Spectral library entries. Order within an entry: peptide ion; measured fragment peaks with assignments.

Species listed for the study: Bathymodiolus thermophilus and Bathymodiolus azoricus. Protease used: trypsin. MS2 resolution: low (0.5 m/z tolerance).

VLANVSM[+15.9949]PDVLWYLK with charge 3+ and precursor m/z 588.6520
357.22	27	b7-H2O^2+
423.34	9	y3
480.34	7	b5-NH3
497.26	22	b5
517.56	68	y8^2+
519.15	8	?
521.93	18	b10^2+
559.22	7	?
566.33	11	b6-H2O
571.16	8	?
572.39	11	?
573.34	16	?
576.51	11	?
577.82	13	?
578.60	14	b11^2+
579.74	19	?
609.36	23	y4
631.85	7	?
634.30	13	y10^2+
634.97	7	?
648.68	18	?
649.60	8	?
674.66	22	?
675.41	12	?
714.27	11	?
717.12	14	?
722.49	27	y5
723.44	8	y5 iso1
731.46	100	b7
732.54	15	b7 iso1
751.55	19	?
752.66	12	?
760.64	9	?
763.69	7	?
776.61	27	y13^2+
795.13	18	?
809.39	8	b14^2+
821.37	12	y6
1033.58	36	y8
1034.65	14	y8 iso1
Estimated confidence: firm

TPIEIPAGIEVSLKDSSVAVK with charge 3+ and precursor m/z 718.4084
243.16	2	?
294.27	2	b3-H2O
340.25	2	?
417.31	2	y8^2+
441.30	7	b4
532.34	10	?
534.25	4	?
536.29	3	b5-H2O
554.29	8	b5
567.22	3	?
571.96	3	?
576.33	3	?
590.53	3	y6
645.53	9	?
652.59	7	?
685.07	12	y20^3+
687.73	2	?
691.38	3	?
705.44	4	y7
709.39	3	?
744.47	3	?
790.25	4	?
791.36	3	?
800.68	100	y16^2+
801.74	2	?
833.37	4	y8
857.25	35	y17^2+
859.45	8	?
860.56	4	?
903.22	6	?
904.41	3	?
912.53	5	?
913.34	2	?
921.49	25	y18^2+
922.13	16	?
946.68	2	y9
958.54	8	?
959.48	3	?
978.28	32	y19^2+
1033.61	2	y10
Estimated confidence: firm

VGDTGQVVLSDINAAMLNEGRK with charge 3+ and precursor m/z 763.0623
540.35	5	?
558.30	4	b6
609.05	6	y11^2+
639.30	7	?
640.20	4	?
657.31	9	b7
666.42	7	y12^2+
667.14	5	?
705.36	6	?
709.92	22	y13^2+
710.60	12	?
711.47	4	?
716.26	4	y6
724.42	4	?
738.39	6	b8-H2O
739.42	4	?
742.50	5	?
744.52	4	?
745.35	5	?
750.68	8	?
751.63	14	?
753.91	9	?
816.38	100	y15^2+
847.40	5	y7
848.71	4	?
865.68	52	y16^2+
866.60	8	?
869.37	4	b9
921.26	6	?
929.63	14	y17^2+
930.35	9	?
958.04	21	y18^2+
958.66	20	?
1008.82	16	y19^2+
1057.38	4	?
1066.02	4	y20^2+
1066.75	4	?
1069.78	4	?
1070.46	6	?
1094.88	13	y21^2+
Estimated confidence: firm